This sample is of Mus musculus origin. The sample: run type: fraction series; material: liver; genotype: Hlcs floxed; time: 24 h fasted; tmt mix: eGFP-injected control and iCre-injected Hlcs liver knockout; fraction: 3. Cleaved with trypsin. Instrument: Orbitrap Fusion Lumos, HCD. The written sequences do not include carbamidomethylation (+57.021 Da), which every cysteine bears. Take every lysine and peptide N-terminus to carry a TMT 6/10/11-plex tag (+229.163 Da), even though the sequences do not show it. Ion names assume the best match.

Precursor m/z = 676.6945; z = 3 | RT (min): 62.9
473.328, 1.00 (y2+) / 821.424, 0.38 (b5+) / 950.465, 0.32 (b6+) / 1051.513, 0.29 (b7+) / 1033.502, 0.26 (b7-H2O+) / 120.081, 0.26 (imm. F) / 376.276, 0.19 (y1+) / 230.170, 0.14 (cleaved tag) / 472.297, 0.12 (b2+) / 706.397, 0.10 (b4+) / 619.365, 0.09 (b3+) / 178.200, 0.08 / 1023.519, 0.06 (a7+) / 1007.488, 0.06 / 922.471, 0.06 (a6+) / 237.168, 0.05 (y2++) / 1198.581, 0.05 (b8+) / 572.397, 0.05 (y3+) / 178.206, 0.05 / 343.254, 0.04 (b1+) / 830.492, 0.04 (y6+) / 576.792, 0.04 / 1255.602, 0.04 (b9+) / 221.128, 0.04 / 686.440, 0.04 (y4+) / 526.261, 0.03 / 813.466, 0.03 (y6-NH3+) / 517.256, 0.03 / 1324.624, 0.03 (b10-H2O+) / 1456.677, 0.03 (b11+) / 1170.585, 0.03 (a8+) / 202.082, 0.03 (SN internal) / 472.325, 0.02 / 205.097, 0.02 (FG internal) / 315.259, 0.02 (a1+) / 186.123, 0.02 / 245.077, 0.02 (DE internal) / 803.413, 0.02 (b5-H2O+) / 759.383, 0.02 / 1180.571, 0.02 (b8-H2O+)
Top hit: LEFSDETFGSNVPK
Confidence in the match: 99%
Molecular formula: C86[13C]8H144N18[15N]2O29; Calculated monoisotopic mass: 2027.0617 Da; Bonds covered: 13 of 13; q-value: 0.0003; Protein match: Elongation factor G, mitochondrial (Gfm1, Q8K0D5); Organism: Mus musculus; Neutral mass: 2027.062 Da; Order taken from the database: none